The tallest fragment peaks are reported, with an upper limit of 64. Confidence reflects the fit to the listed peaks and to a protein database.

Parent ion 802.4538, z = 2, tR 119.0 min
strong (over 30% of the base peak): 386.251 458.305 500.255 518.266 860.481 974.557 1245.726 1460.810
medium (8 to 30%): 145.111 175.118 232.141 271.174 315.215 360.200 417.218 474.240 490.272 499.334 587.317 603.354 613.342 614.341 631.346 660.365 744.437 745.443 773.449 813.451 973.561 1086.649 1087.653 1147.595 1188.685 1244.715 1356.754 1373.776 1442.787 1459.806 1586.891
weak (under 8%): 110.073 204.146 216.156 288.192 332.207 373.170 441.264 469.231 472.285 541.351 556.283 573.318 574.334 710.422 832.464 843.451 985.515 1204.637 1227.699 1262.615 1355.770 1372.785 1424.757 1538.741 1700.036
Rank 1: [iTRAQ4plex]-SQGTIISLSDGILR [99%]
PTMs: an iTRAQ 4-plex tag on the N-terminus; Explained intensity: 48%; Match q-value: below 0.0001; Observed mass: 1602.893 Da; Residues whose order the peaks leave open: S9-D10, G11-L13
Peak assignments:
175.118,y(1)
204.146,a(1)
232.141,b(1)
271.174,y(2)-NH3
332.207,a(2)
360.200,b(2)
373.170,internal LSDG
417.218,b(3)
458.305,y(4)
490.272,a(4)
500.255,b(4)-H2O
518.266,b(4)
603.354,a(5)
613.342,b(5)-H2O
614.341,y(12)-NH3^2
631.346,b(5)
660.365,y(6)
744.437,b(6)
773.449,y(7)
813.451,b(7)-H2O
843.451,y(8)-NH3
860.481,y(8)
973.561,y(9)
1086.649,y(10)
1227.699,y(12)-NH3
1244.715,y(12)
1355.770,y(13)-NH3
1372.785,y(13)

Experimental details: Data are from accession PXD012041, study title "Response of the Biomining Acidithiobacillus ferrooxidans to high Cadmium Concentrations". Derived from Acidithiobacillus ferrooxidans ATCC 53993. The sample: strain: ATCC 53993; material: cells; itraq mix: control (114), adapted to 100 mM CdSO4 (115), 60 min shock in 75 mM CdSO4 (116). The proteins were cleaved with trypsin. Data acquired on TripleTOF 5600.